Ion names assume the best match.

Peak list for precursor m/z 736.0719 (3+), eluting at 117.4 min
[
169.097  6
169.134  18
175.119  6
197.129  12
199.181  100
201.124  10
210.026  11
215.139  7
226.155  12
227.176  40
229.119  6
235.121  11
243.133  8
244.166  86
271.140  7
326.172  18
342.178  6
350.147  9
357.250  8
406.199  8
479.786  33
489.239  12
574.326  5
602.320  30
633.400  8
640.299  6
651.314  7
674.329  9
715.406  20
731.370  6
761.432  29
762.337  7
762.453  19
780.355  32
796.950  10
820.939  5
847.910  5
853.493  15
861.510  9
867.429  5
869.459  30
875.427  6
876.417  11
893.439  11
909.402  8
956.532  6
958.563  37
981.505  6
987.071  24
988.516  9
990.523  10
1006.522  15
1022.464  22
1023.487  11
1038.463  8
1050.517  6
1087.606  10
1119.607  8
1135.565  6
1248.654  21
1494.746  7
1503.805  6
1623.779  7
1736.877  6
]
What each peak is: a2 199.181, y2 244.166, b2 227.176, y8 958.563, y8²⁺ 479.786, internal PVEYL 602.320, y15²⁺ 869.459, b11 1248.654, internal PVEYLI 715.406, internal PV-CO 169.134, internal EPV 326.172, b9 1006.522, internal PV 197.129, y2-H2O 226.155, internal PVEY 489.239, internal PH 235.121, y17²⁺ 990.523, y9 1087.606, internal VE-CO 201.124, b9-H2O 988.516, internal PHD 350.147, y7 861.510, y3 357.250, internal EYL 406.199, y5 633.400, b10 1119.607, internal IE 243.133, internal PHDSTL 651.314, internal TL 215.139, b15 1736.877, y13 1503.805, internal VE 229.119, y14²⁺ 820.939
Hits:
1. IIIEPHDSTLEPVEYLIPK	secure
Formula: C103H164N22O31; Error: +0.3 ppm; Share of listed intensity explained: 66%; Bonds covered: 12 of 18; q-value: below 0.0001; Measured neutral mass: 2205.194 Da; Residues whose order the peaks leave open: I3-E4, D7-T9, V13-E14, P18-K19

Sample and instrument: Protein cleavage by trypsin. Spectra were acquired on Q Exactive.